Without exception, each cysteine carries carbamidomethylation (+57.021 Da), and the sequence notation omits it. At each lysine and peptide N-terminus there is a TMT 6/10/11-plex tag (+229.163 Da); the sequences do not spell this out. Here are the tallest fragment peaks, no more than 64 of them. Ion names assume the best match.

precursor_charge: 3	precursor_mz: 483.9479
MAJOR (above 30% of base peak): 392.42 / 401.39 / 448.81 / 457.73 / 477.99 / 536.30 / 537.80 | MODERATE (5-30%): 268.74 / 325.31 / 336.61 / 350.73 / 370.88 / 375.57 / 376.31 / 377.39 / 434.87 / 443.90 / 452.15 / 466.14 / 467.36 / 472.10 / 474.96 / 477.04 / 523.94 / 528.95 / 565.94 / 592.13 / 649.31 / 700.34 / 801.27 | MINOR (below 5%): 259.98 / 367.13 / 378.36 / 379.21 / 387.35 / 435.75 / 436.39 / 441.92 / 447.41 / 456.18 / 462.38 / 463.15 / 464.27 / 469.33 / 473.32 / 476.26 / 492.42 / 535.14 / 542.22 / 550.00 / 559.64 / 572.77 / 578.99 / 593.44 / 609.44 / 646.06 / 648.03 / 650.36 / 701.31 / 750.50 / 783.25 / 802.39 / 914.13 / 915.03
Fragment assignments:
mz,ion
376.31,y1
536.30,y2
268.74,y2^2+
649.31,y3
325.31,y3^2+
750.50,y4
375.57,y4^2+
700.34,b4
350.73,b4^2+
801.27,b5
401.39,b5^2+
537.80,b7^2+
392.42,b5-H2O^2+
457.73,b6^2+ or y5^2+
477.99,prec-H2O^3+
377.39,y1 isotope
650.36,y3 isotope
701.31,b4 isotope
802.39,b5 isotope
Suggested sequence: HLGYTLCK 0.99
Chemical formula: C60[13C]8H110N14[15N]2O16S; Calculated mass: 1448.8216 Da; Error: +0.2 ppm; Bonds covered: 4 of 7; Protein's organism: Homo sapiens; Neutral mass: 1448.822 Da

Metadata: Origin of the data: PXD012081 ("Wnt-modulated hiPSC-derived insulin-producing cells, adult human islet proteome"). The biological material was derived from Homo sapiens. Conditions of this sample: run type: fraction series; material: hiPSC-derived pancreatic endocrine cells and adult pancreatic islets (mixed in TMT pool); extract: basic pH reversed-phase peptide fraction. Digestion was done with trypsin. Which instrument and fragmentation? Orbitrap Fusion and CID. Fragment m/z values are accurate only to about 0.5.